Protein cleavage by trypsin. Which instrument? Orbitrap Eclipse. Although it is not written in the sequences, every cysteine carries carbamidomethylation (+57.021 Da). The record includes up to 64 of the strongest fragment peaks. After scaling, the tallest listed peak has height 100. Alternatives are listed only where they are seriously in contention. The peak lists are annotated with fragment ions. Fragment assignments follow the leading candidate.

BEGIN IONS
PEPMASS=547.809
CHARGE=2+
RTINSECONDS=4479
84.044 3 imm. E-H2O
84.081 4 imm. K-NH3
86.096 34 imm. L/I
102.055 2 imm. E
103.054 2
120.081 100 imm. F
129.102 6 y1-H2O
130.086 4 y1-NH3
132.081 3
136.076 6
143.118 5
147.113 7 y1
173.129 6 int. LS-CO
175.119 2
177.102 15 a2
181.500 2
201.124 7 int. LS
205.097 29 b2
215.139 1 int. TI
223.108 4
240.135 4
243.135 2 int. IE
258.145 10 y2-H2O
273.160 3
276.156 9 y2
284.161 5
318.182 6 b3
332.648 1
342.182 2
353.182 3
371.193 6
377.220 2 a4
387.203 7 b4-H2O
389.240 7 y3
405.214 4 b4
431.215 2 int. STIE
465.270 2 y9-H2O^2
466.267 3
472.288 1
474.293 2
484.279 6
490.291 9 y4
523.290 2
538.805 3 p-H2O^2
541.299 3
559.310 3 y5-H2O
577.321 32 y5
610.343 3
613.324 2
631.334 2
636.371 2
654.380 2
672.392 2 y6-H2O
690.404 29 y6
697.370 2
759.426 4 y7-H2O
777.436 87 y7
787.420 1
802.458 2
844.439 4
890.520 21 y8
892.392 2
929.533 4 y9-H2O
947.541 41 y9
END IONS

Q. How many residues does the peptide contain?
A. The peptide has 10 residues.

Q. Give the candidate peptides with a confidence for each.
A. FGLSLSTIEK [very strong, 99%]